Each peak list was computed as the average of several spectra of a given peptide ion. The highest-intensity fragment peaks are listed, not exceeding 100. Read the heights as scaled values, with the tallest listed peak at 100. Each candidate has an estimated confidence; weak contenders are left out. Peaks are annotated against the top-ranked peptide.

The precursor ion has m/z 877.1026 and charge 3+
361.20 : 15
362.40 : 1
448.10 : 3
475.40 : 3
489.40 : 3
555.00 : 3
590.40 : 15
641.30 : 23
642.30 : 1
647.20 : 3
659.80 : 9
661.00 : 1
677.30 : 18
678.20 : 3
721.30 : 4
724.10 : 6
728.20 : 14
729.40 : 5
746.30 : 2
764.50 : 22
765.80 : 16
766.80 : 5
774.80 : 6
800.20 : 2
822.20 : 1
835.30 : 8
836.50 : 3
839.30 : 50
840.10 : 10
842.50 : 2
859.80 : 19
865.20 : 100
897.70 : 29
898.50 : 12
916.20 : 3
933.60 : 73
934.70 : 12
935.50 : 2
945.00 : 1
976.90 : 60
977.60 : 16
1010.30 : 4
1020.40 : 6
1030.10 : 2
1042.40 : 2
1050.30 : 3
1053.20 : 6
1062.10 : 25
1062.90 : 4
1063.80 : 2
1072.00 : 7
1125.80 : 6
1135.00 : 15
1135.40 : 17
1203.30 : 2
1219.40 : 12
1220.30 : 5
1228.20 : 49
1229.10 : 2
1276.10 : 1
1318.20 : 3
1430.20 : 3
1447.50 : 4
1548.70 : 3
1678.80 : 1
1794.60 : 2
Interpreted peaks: 933.60 (b17++), 976.90 (b18++), 839.30 (b15-H2O++), 1228.20 (b22++), 897.70 (b16++), 1062.10 (b20-H2O++), 764.50 (y6), 677.30 (y5), 1135.40 (b21++), 765.80 (b14-H2O++), 361.20 (y2), 590.40 (y4), 1219.40 (b22-H2O++ or b11), 659.80 (b12++), 835.30 (y7), 774.80 (b14++), 1020.40 (b19++), 489.40 (y3), 1548.70 (b14), 678.20 (y5 M+1), 842.50 (b8), 362.40 (y2 M+1)
Potential peptides: {"TPGVQPYVDYVVETFVASSTQWR": "fairly confident"}
Modifications: none
Molecular formula: C121H177N29O37
Bonds covered: 10 of 22
Species: Schizosaccharomyces pombe
Stretches of unproven order: T1-V8, D9-V12, E13-T14, F15-V16

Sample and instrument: The sample analysed here came from Schizosaccharomyces pombe. Method used for fragmentation: CID. Fragments were measured at unit resolution, so match them within 0.5 m/z.